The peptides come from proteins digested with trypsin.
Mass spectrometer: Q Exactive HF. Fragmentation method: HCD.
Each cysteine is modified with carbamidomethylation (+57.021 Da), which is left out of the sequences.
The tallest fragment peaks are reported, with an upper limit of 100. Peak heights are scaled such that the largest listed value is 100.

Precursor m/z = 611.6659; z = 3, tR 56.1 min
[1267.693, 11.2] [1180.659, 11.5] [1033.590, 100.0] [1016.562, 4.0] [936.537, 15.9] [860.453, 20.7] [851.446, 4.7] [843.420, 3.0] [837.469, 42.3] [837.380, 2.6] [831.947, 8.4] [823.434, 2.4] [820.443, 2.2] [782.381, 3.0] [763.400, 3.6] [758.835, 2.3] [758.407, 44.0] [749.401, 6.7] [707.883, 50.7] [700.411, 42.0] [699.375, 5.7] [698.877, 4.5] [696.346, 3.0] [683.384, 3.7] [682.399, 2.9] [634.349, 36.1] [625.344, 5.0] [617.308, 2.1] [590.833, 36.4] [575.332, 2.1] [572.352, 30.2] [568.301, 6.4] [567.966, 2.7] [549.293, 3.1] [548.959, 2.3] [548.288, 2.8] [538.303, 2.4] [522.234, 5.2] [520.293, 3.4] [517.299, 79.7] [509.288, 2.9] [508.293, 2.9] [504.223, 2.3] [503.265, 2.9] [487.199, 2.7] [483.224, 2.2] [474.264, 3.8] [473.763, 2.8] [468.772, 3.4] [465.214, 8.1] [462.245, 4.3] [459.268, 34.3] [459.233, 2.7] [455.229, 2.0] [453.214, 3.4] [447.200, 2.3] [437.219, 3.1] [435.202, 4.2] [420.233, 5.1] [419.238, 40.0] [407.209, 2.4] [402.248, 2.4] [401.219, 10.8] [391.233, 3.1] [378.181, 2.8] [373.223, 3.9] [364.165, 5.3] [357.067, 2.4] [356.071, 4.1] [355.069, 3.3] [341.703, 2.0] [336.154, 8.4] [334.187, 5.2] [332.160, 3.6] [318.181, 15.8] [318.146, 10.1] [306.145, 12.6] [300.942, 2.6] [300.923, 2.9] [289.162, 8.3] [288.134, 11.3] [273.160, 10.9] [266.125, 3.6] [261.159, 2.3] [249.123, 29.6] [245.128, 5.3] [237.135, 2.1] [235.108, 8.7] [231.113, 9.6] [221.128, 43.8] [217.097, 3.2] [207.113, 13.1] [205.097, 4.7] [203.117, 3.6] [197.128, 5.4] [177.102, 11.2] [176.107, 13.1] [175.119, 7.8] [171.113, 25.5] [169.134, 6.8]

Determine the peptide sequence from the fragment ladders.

Given a precursor m/z of 611.6659 and a charge of 3+, the neutral mass equals 1831.976 Da.

Stepping through the y ions from the C-terminus, beginning from water plus a proton (19.018):
y1 175.119: +156.101 = R
y2 289.162: +114.043 = N
y3 402.248: +113.086 = L/I
y4 459.268: +57.020 = G
y5 572.352: +113.084 = L/I
y6 700.411: +128.059 = Q
y7 837.469: +137.058 = H
y8 936.537: +99.068 = V
y9 1033.590: +97.053 = P
y10 1180.659: +147.069 = F
y11 1267.693: +87.034 = S
Beyond the last y ion, up to the whole peptide (MH+): 565.29 = a gap (residues unknown)

Beginning at a proton (1.007), read the b ions from the N-terminus:
b2 171.113: +170.106 = maybe A + V, or G + L/I; order not shown
b3 318.181: +147.068 = F

The complement of y 1267.693 lies 248.12 from b 318.181: maybe F + T; order not shown

These singly charged ions give only part of the sequence: {170.106}F{248.12}SFPVHQLGLNR. Mass does not tell L from I, so L stands for either.

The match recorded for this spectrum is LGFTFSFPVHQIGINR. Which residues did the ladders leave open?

170.106: LG, 170.106 by calculation
248.12: TF, 248.116 by calculation
Its calculated mass is 1831.973 Da, and the precursor gives 1831.976.

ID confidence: very high
Annotated peaks:
| m/z | ion |
|---|---|
| 175.119 | y1 |
| 289.162 | y2 |
| 402.248 | y3 |
| 459.268 | y4 |
| 572.352 | y5 |
| 700.411 | y6 |
| 837.469 | y7 |
| 419.238 | y7^2 |
| 936.537 | y8 |
| 468.772 | y8^2 |
| 1033.590 | y9 |
| 517.299 | y9^2 |
| 1180.659 | y10 |
| 590.833 | y10^2 |
| 1267.693 | y11 |
| 634.349 | y11^2 |
| 707.883 | y12^2 |
| 758.407 | y13^2 |
| 831.947 | y14^2 |
| 860.453 | y15^2 |
| 171.113 | b2 |
| 318.181 | b3 |
| 683.384 | y6-NH3 |
| 820.443 | y7-NH3 |
| 1016.562 | y9-NH3 |
| 625.344 | y11-H2O^2 |
| 698.877 | y12-H2O^2 |
| 699.375 | y12-NH3^2 |
| 749.401 | y13-H2O^2 |
| 823.434 | y14-NH3^2 |
| 851.446 | y15-H2O^2 |
| 401.219 | b4-H2O |
| 548.288 | b5-H2O |
| 782.381 | b7-H2O |
| 169.134 | int. PV-CO |
| 177.102 | int. GF-CO |
| 197.128 | int. PV |
| 205.097 | int. GF |
| 207.113 | int. FS-CO |
| 217.097 | int. FS-H2O |
| 221.128 | int. FT-CO |
| 231.113 | int. FT-H2O |
| 235.108 | int. FS |
| 237.135 | int. VH |
| 245.128 | int. FP |
| 249.123 | int. FT |
| 266.125 | int. HQ |
| 288.134 | int. GFT-H2O |
| 306.145 | int. GFT |
| 318.146 | int. TFS-H2O |
| 332.160 | int. SFP |
| 334.187 | int. PVH |
| 336.154 | int. TFS |
| 453.214 | int. GFTF |
| 462.245 | int. PVHQ |
| 483.224 | int. FTFS |
| 575.332 | int. PVHQI |